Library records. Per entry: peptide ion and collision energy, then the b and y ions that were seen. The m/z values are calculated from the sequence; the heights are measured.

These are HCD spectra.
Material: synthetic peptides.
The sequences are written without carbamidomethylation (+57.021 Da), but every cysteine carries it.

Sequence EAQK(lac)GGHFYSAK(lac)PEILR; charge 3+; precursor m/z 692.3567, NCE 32
175.12 367 y1
201.09 69 b2
201.15 5 y3++
288.20 145 y2
314.19 281 y5++
401.29 89 y3
414.25 67 y6++
449.77 41 y7++
464.22 3 b8++
529.26 38 b4
530.33 66 y4
545.75 18 b9++
586.28 4 b5
627.38 999 y5
716.88 20 y11++
745.39 104 y12++
773.90 32 y13++
780.36 16 b7
827.50 70 y6
873.96 124 y14++
898.54 127 y7
927.43 5 b8
937.99 20 y15++
950.98 9 b16++
985.57 136 y8
1090.50 40 b9
1148.63 94 y9
1248.56 85 b11
1295.70 61 y10
1448.68 8 b12
1489.78 7 y12

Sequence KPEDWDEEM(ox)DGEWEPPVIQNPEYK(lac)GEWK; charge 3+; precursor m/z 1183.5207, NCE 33
147.11 63 y1
333.19 148 y2
470.22 75 b4
519.26 126 y4
719.37 109 y5
771.33 90 b6
878.95 999 y14++
882.44 72 y6
1029.42 87 b8
1108.53 497 y8
1222.57 165 y9
1350.63 70 y10
1463.72 86 y11
1477.54 155 b12
1659.84 99 y13
1756.89 195 y14
1792.66 101 b14

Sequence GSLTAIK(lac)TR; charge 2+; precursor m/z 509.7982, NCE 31
145.06 119 b2
175.12 270 y1
258.14 172 b3
276.17 192 y2
295.19 67 y4++
330.71 28 y5++
359.19 194 b4
372.22 64 b7++
381.23 67 y6++
430.23 67 b5
476.28 459 y3
589.37 866 y4
660.40 883 y5
761.45 999 y6
874.54 100 y7

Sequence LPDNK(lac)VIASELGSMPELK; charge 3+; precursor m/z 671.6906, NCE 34
147.11 375 y1
211.14 131 b2
260.20 443 y2
370.20 171 b6++
462.26 92 b8++
486.29 853 y4
505.78 114 b9++
617.33 140 y5
640.33 258 b5
739.40 825 b6
761.39 999 y7
852.48 241 b7
874.47 307 y8
923.52 164 b8
1090.54 114 y10
1139.59 194 b10
1161.58 106 y11

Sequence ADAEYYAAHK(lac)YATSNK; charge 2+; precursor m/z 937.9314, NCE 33
147.11 288 y1
187.07 471 b2
258.11 790 b3
261.16 373 y2
348.19 425 y3
387.15 614 b4
449.24 619 y4
520.27 376 y5
550.21 367 b5
581.80 126 y10++
663.33 209 y11++
683.34 714 y6
713.28 180 b6
744.86 171 y12++
784.31 133 b7
844.90 166 y14++
855.35 139 b8
883.45 647 y7
992.41 309 b9
1020.51 687 y8
1091.55 662 y9
1162.59 999 y10
1192.53 306 b10
1325.65 565 y11
1355.59 215 b11
1426.63 190 b12
1488.71 228 y12